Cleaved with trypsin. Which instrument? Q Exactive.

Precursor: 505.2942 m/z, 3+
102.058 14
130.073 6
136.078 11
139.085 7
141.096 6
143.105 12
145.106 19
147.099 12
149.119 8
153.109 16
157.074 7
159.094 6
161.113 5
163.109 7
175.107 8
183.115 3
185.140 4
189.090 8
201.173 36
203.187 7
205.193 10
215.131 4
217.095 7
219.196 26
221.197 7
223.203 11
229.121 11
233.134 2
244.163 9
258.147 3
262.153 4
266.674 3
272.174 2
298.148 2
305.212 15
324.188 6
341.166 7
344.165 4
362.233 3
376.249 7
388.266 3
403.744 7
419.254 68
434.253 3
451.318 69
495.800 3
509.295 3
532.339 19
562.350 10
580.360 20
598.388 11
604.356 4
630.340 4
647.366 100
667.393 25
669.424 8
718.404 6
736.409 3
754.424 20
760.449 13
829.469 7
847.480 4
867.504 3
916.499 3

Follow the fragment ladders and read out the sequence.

Neutral precursor mass: 1512.861 Da, from m/z 505.2942 at charge 3+.

The y-ion series, read from the C-terminus, with a start of 19.018 (water plus a proton):
y1 451.318: +432.300 = K(+304.21)
y2 580.360: +129.042 = E
y3 667.393: +87.033 = S
y4 754.424: +87.031 = S
y5 867.504: +113.080 = L/I
From the final y ion to the whole peptide (MH+): 646.36 = a gap of unknown composition

Reading the b ions from the N-terminus, with a proton (1.007) as the start:
b1 419.254: +418.247 = N with the terminal +304.21
b2 532.339: +113.085 = L/I
b3 647.366: +115.027 = D
b4 760.449: +113.083 = L/I
b5 847.480: +87.031 = S
Gap from the last b ion to MH+ - H2O: 648.38 = a gap of unknown composition

Sequence matched: [iTRAQ8plex]-NLDLSSEK[iTRAQ8plex] (theoretical mass 1512.861 Da). These steps cannot tell L from I.

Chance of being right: 99%
Fragment matches: cleaved tag (305.212); b1 (419.254); y5^2 (434.253); y1 (451.318); b2 (532.339); y2-H2O (562.350); y2 (580.360); b3-NH3 (630.340); b3 (647.366); y3 (667.393); y4-H2O (736.409); y4 (754.424); b4 (760.449); b5-H2O (829.469); b5 (847.480); y5 (867.504); b6-H2O (916.499)